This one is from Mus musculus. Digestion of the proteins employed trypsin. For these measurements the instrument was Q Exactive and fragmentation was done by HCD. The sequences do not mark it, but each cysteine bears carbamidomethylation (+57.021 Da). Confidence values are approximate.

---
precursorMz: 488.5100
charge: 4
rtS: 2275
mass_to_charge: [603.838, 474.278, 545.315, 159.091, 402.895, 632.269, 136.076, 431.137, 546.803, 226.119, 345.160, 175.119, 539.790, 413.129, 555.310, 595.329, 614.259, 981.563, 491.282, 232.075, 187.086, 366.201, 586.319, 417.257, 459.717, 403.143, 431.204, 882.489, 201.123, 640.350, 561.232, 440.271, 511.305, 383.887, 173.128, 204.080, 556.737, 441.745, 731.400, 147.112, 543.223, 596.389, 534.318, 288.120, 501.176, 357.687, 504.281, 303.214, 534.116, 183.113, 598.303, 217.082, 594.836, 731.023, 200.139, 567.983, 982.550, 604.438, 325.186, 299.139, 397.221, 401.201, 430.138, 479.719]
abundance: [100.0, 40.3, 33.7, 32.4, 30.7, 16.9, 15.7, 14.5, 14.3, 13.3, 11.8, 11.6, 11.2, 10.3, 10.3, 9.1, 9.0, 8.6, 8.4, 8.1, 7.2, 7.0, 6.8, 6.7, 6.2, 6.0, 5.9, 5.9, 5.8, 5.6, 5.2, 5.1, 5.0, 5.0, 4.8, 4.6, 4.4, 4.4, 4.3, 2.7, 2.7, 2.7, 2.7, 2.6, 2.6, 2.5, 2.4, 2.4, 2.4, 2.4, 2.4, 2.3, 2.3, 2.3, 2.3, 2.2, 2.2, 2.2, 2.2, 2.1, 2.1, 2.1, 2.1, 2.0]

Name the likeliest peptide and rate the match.
CALSEALPQVK[GG]EAHRK - 99%

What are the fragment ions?
y1 147.112
int. LS-CO 173.128
int. LS-H2O 183.113
int. LS 201.123
a2 204.080
int. SE 217.082
int. PQ 226.119
b2 232.075
int. SEA 288.120
y2 303.214
int. PQV 325.186
b3 345.160
int. ALSE 401.201
y9³⁺ 402.895
y3 440.271
y6²⁺ 441.745
y7²⁺ 491.282
y4 511.305
b5-H2O 543.223
y8-NH3²⁺ 546.803
y8²⁺ 555.310
b5 561.232
y9-H2O²⁺ 594.836
y9-NH3²⁺ 595.329
y9²⁺ 603.838
b6-H2O 614.259
b6 632.269
y5 640.350
y6 882.489
y7 981.563

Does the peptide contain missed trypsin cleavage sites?
Yes; the enzyme missed 1, after R15.

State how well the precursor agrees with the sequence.
The error is +0.2 ppm relative to the theoretical m/z of 488.5099.